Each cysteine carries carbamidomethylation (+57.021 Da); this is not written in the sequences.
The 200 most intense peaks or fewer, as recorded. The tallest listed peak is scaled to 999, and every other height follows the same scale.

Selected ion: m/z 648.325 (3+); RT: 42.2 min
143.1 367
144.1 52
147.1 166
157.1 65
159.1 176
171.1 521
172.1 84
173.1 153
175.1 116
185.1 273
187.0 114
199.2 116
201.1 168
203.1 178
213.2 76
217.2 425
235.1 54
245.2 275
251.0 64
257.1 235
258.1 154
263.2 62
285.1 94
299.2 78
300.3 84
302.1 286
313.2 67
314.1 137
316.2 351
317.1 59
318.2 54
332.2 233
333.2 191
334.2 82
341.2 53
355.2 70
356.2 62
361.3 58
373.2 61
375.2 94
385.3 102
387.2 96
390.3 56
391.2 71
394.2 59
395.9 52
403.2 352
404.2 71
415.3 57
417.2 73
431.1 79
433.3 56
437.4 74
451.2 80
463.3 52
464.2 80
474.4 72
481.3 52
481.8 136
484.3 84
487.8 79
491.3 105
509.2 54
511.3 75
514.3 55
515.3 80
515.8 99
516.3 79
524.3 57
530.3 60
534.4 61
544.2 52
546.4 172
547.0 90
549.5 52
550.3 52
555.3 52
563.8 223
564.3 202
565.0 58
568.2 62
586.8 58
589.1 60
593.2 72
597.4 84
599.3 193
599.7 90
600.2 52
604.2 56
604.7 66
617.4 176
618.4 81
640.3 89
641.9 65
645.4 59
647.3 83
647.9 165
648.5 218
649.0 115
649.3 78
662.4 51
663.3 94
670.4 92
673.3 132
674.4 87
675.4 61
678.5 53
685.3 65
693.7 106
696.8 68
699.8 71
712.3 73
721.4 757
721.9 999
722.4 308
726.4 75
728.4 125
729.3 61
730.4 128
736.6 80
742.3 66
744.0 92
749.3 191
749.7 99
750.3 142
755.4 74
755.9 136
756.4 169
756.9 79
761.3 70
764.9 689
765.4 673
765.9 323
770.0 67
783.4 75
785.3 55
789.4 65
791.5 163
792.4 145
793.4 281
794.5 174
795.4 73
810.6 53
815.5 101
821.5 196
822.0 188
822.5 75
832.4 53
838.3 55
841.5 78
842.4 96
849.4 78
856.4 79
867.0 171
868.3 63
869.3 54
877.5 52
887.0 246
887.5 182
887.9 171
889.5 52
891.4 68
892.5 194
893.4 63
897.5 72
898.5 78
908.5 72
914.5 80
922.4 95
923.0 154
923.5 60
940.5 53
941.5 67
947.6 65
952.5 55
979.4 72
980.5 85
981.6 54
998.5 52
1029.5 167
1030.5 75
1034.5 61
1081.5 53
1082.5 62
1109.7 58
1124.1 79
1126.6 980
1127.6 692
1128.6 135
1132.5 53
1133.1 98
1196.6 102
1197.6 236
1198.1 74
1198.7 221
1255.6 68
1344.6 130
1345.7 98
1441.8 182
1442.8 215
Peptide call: VAMLSPFAPHVAEEMWK
Estimated confidence: 99%
Close rivals: none found
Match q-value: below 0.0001; Protein match: Leucine--tRNA ligase (leuS, A9A564); Species: Nitrosopumilus maritimus; Observed mass: 1941.953 Da; Order taken from the database: none
Marked peaks: [(143.1, "a2"), (147.1, "y1"), (159.1, "immonium W"), (171.1, "b2"), (302.1, "b3"), (316.2, "y2-NH3"), (333.2, "y2"), (415.3, "b4"), (464.2, "y3"), (484.3, "b5-H2O"), (515.3, "y8^2"), (563.8, "y9^2"), (593.2, "y4"), (599.3, "y10^2 or b6"), (721.4, "y12^2"), (722.4, "y5"), (728.4, "b7-H2O"), (729.3, "b7-H2O iso1"), (764.9, "y13^2"), (793.4, "y6"), (794.5, "y6 iso1"), (821.5, "y14^2"), (887.0, "y15^2"), (892.5, "y7"), (893.4, "y7 iso1"), (914.5, "b9"), (922.4, "y16^2"), (1029.5, "y8"), (1030.5, "y8 iso1"), (1126.6, "y9"), (1127.6, "y9 iso1"), (1197.6, "y10"), (1344.6, "y11"), (1345.7, "y11 iso1"), (1441.8, "y12")]

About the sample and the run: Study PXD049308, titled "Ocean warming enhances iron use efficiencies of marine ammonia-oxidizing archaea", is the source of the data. Source organism: Nitrosopumilus maritimus SCM1. Recorded for this sample: strain: SCM1; material: whole cells; medium: trace metal clean medium with 1 mM ammonia. Digested with trypsin. Acquisition instrument: Orbitrap Fusion. Fragments were measured at unit resolution, so match them within 0.5 m/z.